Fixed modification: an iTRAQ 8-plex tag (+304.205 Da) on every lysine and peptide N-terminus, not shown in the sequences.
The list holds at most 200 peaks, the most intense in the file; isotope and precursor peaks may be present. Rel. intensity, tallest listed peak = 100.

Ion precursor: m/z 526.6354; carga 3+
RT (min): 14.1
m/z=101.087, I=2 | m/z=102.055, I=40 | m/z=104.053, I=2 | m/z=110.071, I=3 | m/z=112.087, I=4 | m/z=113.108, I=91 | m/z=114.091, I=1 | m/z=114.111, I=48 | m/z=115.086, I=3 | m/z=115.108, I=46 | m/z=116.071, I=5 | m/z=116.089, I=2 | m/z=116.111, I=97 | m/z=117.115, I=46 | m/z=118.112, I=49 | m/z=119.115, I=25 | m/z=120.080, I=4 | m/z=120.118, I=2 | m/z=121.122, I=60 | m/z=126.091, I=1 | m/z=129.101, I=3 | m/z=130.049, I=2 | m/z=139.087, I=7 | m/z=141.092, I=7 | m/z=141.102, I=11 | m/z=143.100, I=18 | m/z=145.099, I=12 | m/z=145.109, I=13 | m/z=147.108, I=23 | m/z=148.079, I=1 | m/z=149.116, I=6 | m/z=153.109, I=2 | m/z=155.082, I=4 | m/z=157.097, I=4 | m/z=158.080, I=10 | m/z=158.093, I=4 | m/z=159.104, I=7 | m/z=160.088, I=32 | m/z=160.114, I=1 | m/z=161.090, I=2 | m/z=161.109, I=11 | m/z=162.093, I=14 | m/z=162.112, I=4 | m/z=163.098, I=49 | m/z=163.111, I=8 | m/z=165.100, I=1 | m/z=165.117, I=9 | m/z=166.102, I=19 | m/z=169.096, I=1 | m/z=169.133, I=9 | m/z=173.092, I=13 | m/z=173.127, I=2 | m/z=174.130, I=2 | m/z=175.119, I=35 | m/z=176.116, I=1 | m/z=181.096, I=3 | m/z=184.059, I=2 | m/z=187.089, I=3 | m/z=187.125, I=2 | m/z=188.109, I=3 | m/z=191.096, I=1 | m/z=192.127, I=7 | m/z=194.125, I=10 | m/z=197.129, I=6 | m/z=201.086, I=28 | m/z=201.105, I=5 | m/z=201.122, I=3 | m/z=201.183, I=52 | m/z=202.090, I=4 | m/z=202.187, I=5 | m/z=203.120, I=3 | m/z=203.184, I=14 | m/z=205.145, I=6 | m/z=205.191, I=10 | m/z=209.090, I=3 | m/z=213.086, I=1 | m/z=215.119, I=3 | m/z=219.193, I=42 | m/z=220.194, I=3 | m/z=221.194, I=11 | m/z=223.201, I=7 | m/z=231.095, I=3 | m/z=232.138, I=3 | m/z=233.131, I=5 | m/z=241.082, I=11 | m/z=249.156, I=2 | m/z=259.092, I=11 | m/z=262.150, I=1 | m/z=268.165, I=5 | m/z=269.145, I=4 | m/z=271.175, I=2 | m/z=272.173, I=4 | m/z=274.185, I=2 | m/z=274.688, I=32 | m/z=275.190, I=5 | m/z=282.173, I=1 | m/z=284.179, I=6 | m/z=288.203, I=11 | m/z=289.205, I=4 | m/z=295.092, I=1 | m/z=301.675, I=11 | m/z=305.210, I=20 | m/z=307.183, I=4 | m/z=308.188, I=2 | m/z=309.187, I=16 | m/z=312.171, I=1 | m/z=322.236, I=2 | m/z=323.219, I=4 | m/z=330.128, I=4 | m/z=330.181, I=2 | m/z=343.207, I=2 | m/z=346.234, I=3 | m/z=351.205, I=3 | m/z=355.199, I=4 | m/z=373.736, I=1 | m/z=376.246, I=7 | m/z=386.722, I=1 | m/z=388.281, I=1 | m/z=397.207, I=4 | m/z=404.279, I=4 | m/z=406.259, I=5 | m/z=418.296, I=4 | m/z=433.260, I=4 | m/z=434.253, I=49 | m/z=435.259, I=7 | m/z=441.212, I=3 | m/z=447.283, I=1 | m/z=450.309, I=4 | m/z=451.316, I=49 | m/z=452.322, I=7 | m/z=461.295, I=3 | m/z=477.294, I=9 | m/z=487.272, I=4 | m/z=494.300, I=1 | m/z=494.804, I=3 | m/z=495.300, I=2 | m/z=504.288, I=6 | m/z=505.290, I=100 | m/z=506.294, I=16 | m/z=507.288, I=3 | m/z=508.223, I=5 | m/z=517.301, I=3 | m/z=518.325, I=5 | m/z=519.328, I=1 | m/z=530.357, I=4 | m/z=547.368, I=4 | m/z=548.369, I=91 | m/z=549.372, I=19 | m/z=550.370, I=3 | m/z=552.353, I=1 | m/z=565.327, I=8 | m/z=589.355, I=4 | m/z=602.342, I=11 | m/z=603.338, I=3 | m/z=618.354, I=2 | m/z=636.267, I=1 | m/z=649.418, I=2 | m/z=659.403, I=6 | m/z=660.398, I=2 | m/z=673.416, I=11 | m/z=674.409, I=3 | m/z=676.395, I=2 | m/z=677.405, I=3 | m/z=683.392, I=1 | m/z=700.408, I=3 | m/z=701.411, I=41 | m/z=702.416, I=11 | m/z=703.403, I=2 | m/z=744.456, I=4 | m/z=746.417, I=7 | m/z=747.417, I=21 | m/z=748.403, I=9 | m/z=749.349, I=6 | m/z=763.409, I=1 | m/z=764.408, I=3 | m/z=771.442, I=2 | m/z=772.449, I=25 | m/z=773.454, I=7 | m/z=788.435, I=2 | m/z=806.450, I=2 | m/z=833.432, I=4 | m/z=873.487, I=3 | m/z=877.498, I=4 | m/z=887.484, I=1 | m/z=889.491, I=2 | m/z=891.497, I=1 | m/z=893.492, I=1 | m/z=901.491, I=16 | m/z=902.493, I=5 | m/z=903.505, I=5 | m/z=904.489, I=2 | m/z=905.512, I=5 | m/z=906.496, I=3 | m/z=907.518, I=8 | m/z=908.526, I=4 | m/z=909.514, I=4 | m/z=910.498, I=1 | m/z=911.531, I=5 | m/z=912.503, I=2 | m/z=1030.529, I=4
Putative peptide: EAPVAEEPK
Assignment confidence: secure
Modified residues: only the fixed ones
Molecular formula: C56[13C]14H116N16[15N]2O22
Calculated monoisotopic mass: 1576.8922 Da
Share of listed intensity explained: 53%
Bonds covered: 8 of 8
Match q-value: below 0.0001
Precursor neutral mass: 1576.884 Da
Stretches of unproven order: none
Annotated peaks: b2 = 505.290, tag reporter = 116.111, tag reporter = 113.108, y2 = 548.369, tag reporter = 121.122, tag reporter = 118.112, y1 = 451.316, b1 = 434.253, tag reporter = 114.111, tag reporter = 115.108, tag reporter = 117.115, b4 = 701.411, immonium E = 102.055, y2(2+) = 274.688, tag reporter = 119.115, b5 = 772.449, whole tag = 305.210, y2+i = 549.372, b6 = 901.491, b2+i = 506.294, b4+i = 702.416, b3 = 602.342, a4 = 673.416, a2 = 477.294, b5+i = 773.454, b1+i = 435.259, y1+i = 452.322, y3-18 = 659.403, y2(2+)+i = 275.190, int(APV) = 268.165, b6+i = 902.493, a1 = 406.259, int(PVAE) = 397.207, y5 = 877.498, y2-18 = 530.357, int(AEE) = 330.128, a5 = 744.456, b7 = 1030.529, y3 = 677.405, y4-18 = 788.435, tag reporter = 120.118, y4 = 806.450

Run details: organism=Acanthochromis polyacanthus. Experimental condition: material: whole brain; time: juvenile, 5 weeks old; extract: protein, tryptic peptides, SCX fractionated; mixed channels: control and elevated CO2 (short-term, long-term, inter-generational) for sensitive and tolerant parental phenotypes. Protein cleavage by trypsin. Instrument | Q Exactive HF.